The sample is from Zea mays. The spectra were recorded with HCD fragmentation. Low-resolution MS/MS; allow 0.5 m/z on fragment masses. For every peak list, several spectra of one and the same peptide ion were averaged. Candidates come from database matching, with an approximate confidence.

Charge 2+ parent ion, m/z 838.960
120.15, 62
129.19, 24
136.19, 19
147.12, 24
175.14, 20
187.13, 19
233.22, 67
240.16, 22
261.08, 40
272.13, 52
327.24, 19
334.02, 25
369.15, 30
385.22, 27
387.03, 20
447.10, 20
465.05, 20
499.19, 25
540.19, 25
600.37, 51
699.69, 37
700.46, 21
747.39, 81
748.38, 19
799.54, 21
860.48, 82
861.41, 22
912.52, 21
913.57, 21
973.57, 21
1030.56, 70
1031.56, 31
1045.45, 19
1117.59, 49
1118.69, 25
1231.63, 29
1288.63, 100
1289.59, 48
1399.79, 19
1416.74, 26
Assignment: FLQGNSGLLFTNLPR, probability 99%
Modifications: none | Calculated monoisotopic mass: 1675.9046 Da | Share of listed intensity explained: 67%
Fragment assignments:
120.15, 62 <?>
129.19, 24 <?>
136.19, 19 <?>
147.12, 24 <?>
175.14, 20 <y1>
187.13, 19 <?>
233.22, 67 <a2>
240.16, 22 <?>
261.08, 40 <b2>
272.13, 52 <y2>
327.24, 19 <?>
334.02, 25 <?>
369.15, 30 <?>
385.22, 27 <y3>
387.03, 20 <?>
447.10, 20 <?>
465.05, 20 <?>
499.19, 25 <y4>
540.19, 25 <?>
600.37, 51 <y5>
699.69, 37 <?>
700.46, 21 <?>
747.39, 81 <y6>
748.38, 19 <y6 13C>
799.54, 21 <?>
860.48, 82 <y7>
861.41, 22 <y7 13C>
912.52, 21 <b9-H2O>
913.57, 21 <?>
973.57, 21 <y8>
1030.56, 70 <y9>
1031.56, 31 <y9 13C>
1045.45, 19 <?>
1117.59, 49 <y10>
1118.69, 25 <y10 13C>
1231.63, 29 <y11>
1288.63, 100 <y12>
1289.59, 48 <y12 13C>
1399.79, 19 <y13-NH3>
1416.74, 26 <y13>